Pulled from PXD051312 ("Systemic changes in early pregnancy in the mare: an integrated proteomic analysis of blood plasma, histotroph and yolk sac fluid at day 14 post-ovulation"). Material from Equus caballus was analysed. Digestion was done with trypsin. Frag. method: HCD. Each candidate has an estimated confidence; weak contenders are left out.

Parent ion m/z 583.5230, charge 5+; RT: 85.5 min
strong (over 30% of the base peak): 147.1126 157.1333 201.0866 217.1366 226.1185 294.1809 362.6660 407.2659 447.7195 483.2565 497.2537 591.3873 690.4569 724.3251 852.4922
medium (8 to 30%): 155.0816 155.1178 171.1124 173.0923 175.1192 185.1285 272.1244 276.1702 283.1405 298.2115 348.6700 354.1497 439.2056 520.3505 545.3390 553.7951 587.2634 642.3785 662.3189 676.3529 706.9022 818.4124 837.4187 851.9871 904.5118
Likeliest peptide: KAEEEHLGVLGPQLHADVGDKVAIIFK (99%)
Mods: none
Mass error: +0.9 ppm
Intensity explained: 77%
Bond coverage: 14 of 26
Protein match: Ceruloplasmin (CP, F6PQ46)
Organism: Equus caballus
Marked peaks: y1 at 147.1126; int GP at 155.0816; int AI-CO at 157.1333; int LG at 171.1124; int AE-CO at 173.0923; int AI at 185.1285; int AE at 201.0866; int PQ at 226.1185; int DVG at 272.1244; y2-H2O at 276.1702; int GPQ at 283.1405; y2 at 294.1809; int AII at 298.2115; b6-NH3²⁺ at 354.1497; b6²⁺ at 362.6660; y3 at 407.2659; b8-NH3²⁺ at 439.2056; b8²⁺ at 447.7195; b9²⁺ at 497.2537; y4 at 520.3505; y10²⁺ at 545.3390; b10²⁺ at 553.7951; b5 at 587.2634; y5 at 591.3873; y6 at 690.4569; y13²⁺ at 706.9022; b6 at 724.3251; b7 at 837.4187; y17²⁺ at 904.5118